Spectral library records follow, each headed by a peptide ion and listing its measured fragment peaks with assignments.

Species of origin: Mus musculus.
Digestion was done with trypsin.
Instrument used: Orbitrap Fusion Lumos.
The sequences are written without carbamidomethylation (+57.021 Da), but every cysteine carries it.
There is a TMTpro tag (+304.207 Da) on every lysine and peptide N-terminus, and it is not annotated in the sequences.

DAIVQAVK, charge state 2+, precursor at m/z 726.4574
110.0709;15
120.0805;7
136.0614;8
136.0753;8
149.0444;7
152.0563;52
167.0550;10
167.0813;6
173.1493;5
175.1186;14
199.1071;6
212.1026;5
213.0866;7
225.0426;6
227.0655;5
227.1021;7
230.1698;43
240.0977;5
245.0762;5
248.1932;8
281.0496;8
299.0603;30
305.2139;32 (whole tag)
323.2248;8
348.2557;10
359.0266;19
376.2511;10
388.2873;19
420.2408;42 (b1)
426.2451;5
433.2729;6
451.3193;100 (y1)
461.3033;5
463.2833;6 (a2)
491.2780;50 (b2)
548.3737;7
550.3875;35 (y2)
562.3152;10
576.3663;18 (a3)
577.3264;11
604.3619;79 (b3)
621.4247;34 (y3)
675.4333;5 (a4)
677.4147;17
686.4207;6
690.3762;5
703.4298;56 (b4)
720.4558;6
731.4741;6 (y4-H2O)
732.4572;11 (y4-NH3)
749.4827;29 (y4)
803.4955;5 (a5)
831.4884;39 (b5)
848.5509;27 (y5)
902.5247;39 (b6)
954.4974;12
1001.5931;27 (b7)
1032.6724;14 (y7)
1147.7004;7
1197.7034;15
1222.7437;9
1278.7653;8
1293.7762;84
1296.7844;71
Assignment confidence: confident

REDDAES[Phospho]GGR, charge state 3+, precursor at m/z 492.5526
112.0504;2
112.0867;3 (imm(R-NH3))
115.0864;3
116.0704;2
136.0616;2
158.0922;7 (y1-NH3)
175.1187;9 (y1)
289.1618;6 (y3)
304.6878;3
317.2036;3
341.1566;2
358.1830;6 (y4-H3PO4)
374.7170;4
376.1934;2
444.2885;4
469.2148;3
487.2256;9 (y5-H3PO4)
496.7519;2
510.7490;3 (b6(2+))
540.2522;2
558.2625;32 (y6-H3PO4)
573.3309;3 (b2-NH3)
576.2730;3
602.2792;3 (b9-H3PO4(2+))
663.2864;2
664.2888;3
665.2919;7
673.2892;14 (y7-H3PO4)
688.3575;2 (b3-NH3)
692.2850;3
705.3846;17 (b3)
788.3155;5 (y8-H3PO4)
803.3840;5 (b4-NH3)
811.4599;2
820.4114;20 (b4)
827.4863;2
827.5053;3
864.3679;2
899.3470;3
917.3577;9 (y9-H3PO4)
923.5743;2
966.5798;7
983.6063;24
1047.4301;4
1056.4323;2
1065.4463;5
1089.5114;3 (b7-H3PO4)
1099.5249;3
1118.5385;2
1130.4800;2
1146.5330;4 (b8-H3PO4)
1161.5101;2
1186.5048;2
1191.5364;3
1201.5173;5
1204.5228;17
1221.5452;100
1239.5557;12
1247.5341;13
1252.5466;2
1281.6073;3
1359.6561;6
1377.6669;81
1395.6772;16
Assignment confidence: confident